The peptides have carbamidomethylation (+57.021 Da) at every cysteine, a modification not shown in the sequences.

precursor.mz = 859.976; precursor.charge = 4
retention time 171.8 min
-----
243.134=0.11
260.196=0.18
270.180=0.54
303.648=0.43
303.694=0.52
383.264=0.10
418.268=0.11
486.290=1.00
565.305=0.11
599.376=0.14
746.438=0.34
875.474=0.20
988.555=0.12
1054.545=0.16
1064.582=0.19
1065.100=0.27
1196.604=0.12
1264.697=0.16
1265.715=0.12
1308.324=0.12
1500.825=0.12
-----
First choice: VAVIGGGNSGLEAAIDLAGLASHVYILEFLPELK
Chance of being right: 0.90
Other possibilities: none close
Modified residues: none; Elemental formula: C158H254N38O47; Cleavages seen: 13 of 33; Precursor neutral mass: 3435.875 Da; Residues the ladder does not order: V1-V3, G5-E12, D16-S22, H23-V24, Y25-I26, P31-E32, L33-K34
Interpreted peaks:
int. LE 243.134
y2 260.196
b3 270.180
b4 383.264
y4 486.290
y5 599.376
y6 746.438
y7 875.474
y8 988.555
b12 1054.545
y19(2+) 1064.582
b14 1196.604
y10 1264.697
y12 1500.825

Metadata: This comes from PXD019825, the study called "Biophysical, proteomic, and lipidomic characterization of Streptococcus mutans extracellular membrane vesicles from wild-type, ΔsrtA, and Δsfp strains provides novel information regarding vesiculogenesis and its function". The sample was taken from Streptococcus mutans serotype C. Sample conditions: material: cytoplasmic membrane; medium: Terleckyj defined medium; genotype: wild type. The protease here was trypsin. Spectrometer: Q Exactive HF.